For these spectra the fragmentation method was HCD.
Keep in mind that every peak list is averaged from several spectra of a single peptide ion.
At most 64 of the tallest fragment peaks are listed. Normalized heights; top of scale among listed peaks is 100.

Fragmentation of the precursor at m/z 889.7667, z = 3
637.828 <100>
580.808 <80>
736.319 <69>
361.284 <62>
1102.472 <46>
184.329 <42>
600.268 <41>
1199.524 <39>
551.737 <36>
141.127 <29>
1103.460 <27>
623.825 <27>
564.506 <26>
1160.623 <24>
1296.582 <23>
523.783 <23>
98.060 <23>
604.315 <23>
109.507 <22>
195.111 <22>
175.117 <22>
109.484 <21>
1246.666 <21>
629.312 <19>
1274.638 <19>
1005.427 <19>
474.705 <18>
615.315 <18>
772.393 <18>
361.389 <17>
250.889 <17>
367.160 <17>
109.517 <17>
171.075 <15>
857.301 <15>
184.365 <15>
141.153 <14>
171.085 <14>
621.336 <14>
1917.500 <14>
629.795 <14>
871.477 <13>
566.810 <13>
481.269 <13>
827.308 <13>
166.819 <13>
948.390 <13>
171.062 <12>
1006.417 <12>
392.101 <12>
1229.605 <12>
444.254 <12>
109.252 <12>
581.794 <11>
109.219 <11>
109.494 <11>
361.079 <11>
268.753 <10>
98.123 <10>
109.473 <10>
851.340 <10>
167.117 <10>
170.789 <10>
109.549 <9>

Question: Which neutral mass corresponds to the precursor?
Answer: 2666.278 Da, calculated as (m/z − 1.00728) × 3.

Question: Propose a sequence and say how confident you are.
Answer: {"[iTRAQ8plex]-C[Carbamidomethyl]RPAVTGNNPPPPGPDC[Carbamidomethyl]C[Carbamidomethyl]AVAR": "99%"}

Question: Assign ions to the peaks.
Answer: {"internal PP-CO": 167.12, "y1": 175.12, "internal PP": 195.11, "internal PGPD": 367.16, "internal C[Carbamidomethyl]C[Carbamidomethyl]A": 392.10, "y8 2+": 474.71, "b7 2+": 523.78, "y10 2+": 551.74, "b8 2+": 580.81, "y11 2+": 600.27, "b2-NH3": 604.32, "b2": 621.34, "b9-NH3 2+": 629.31, "b9 2+": 637.83, "y6": 736.32, "b4-NH3": 772.39, "y7": 851.34, "b5-NH3": 871.48, "y8": 948.39, "y9": 1005.43, "y9 iso1": 1006.42, "y10": 1102.47, "y10 iso1": 1103.46, "b8": 1160.62, "y11": 1199.52, "a9": 1246.67, "b9": 1274.64, "y12": 1296.58}

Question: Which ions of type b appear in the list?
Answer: b2, b7, b8 and b9.

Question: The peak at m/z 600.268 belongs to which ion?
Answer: m/z 600.268, ion y11 2+, the last 11 residues (PPGPDCCAVAR), charge 2+.